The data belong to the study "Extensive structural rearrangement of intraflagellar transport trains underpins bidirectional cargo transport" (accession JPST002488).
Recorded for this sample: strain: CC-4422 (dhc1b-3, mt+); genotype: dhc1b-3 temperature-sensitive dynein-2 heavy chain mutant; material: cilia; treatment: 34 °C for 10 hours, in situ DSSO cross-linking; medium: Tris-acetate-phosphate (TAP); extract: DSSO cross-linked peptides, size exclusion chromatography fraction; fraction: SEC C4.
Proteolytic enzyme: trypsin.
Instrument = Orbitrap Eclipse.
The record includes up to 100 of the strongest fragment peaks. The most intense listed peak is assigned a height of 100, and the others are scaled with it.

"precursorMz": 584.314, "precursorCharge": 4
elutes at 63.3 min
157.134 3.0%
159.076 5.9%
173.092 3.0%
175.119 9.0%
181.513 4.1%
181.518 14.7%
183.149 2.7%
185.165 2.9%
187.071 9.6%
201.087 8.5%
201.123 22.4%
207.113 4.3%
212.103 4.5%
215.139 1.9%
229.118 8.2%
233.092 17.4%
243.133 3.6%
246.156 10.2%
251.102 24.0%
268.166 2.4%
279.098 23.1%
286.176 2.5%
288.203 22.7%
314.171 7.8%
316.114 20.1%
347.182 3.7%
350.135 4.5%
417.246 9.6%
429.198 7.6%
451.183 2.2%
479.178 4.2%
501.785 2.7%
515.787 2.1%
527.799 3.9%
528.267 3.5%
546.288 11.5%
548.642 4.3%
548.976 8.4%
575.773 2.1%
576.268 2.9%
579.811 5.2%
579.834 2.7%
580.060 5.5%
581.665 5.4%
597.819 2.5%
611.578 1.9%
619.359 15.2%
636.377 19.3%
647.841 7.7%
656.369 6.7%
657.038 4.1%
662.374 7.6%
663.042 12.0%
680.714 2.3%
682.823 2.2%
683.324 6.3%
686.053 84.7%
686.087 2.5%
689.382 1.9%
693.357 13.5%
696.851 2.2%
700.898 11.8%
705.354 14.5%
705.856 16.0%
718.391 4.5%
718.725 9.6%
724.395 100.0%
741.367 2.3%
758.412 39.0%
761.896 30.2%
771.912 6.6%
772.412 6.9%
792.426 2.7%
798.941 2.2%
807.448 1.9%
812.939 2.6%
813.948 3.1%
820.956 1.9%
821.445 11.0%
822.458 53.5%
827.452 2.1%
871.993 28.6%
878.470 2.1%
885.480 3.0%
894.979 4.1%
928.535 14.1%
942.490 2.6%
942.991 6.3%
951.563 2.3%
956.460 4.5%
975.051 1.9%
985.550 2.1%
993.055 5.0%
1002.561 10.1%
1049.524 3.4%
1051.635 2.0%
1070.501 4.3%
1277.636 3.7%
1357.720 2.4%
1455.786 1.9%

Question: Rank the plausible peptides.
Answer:
#1 YDAELVKDELRPIVFEEIR | 99%

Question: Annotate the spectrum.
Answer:
159.076  internal DA-CO
173.092  internal AE-CO
175.119  y1
187.071  internal DA
201.087  internal AE
215.139  internal EL-CO
243.133  internal EL
251.102  a2
279.098  b2
288.203  y2
314.171  internal AEL
316.114  internal DAE
347.182  y5^2
350.135  b3
417.246  y3
429.198  internal DAEL
451.183  a4
479.178  b4
501.785  y8^2
546.288  y4
548.642  y13^3
548.976  y13^3 iso1
579.811  parent-H2O^4
579.834  y9^2
580.060  parent-NH3^4
581.665  y14^3
619.359  y15^3
636.377  y10^2
662.374  y16^3
686.053  y17^3
693.357  y5
700.898  y11^2
724.395  y18^3
758.412  y12^2
771.912  b13^2
772.412  b13^2 iso1
792.426  y6
812.939  b14-NH3^2
813.948  y13-NH3^2
821.445  b14^2
822.458  y13^2
871.993  y14^2
894.979  b15^2
928.535  y15^2
993.055  y16^2
1002.561  y8

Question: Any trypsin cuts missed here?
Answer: Cleavage did not occur after K7; the total is 1.

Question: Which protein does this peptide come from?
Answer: Dynein regulatory complex protein 11 (DRC11, A8IHT2), residues 409 to 427 (not unique: other genes encoding it, 1).

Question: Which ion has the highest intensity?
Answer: mz=724.395; ion=y18^3; description=the last 18 residues (DAELVKDELRPIVFEEIR), charge 3+

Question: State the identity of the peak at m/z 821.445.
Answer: At m/z 821.445 the ion is b14^2, which denotes the first 14 residues (YDAELVKDELRPIV), charge 2+.